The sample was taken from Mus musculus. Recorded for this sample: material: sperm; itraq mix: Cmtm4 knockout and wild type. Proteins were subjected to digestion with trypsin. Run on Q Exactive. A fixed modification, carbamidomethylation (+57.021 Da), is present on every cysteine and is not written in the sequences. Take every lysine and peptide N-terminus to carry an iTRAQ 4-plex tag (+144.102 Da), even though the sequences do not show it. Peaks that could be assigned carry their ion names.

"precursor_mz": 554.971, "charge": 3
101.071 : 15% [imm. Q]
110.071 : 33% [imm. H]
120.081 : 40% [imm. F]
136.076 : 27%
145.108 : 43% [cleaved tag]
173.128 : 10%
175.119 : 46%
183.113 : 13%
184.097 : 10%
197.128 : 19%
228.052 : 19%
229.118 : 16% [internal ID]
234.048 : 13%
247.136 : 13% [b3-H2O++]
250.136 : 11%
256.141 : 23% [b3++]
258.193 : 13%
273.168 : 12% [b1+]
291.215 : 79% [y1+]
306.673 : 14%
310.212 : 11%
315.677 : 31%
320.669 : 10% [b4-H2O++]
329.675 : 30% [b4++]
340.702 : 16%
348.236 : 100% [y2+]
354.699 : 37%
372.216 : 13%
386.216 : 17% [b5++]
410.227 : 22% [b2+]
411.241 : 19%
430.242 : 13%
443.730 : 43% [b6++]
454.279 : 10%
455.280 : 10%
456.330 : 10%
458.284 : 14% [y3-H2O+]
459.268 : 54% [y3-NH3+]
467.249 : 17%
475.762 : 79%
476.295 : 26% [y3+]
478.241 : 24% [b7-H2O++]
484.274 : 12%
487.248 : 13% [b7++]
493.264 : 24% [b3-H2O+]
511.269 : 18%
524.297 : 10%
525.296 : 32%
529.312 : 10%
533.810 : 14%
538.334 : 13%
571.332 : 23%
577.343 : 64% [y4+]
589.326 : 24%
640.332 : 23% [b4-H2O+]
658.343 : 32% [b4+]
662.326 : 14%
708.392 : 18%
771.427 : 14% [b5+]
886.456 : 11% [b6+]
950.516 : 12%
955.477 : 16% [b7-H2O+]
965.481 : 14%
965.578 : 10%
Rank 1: QHTFIDSLTQGK, probability 0.99
PTMs: only the fixed ones | Chemical formula: C68[13C]6H119N19[15N]2O22 | Matched intensity: 54% | Backbone bonds with an ion: 11 of 11 | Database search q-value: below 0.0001 | Source protein: Cytochrome P450 20A1 (Cyp20a1, Q8BKE6) | Position in protein: 249-260 | Protein's organism: Mus musculus | Precursor neutral mass: 1661.891 Da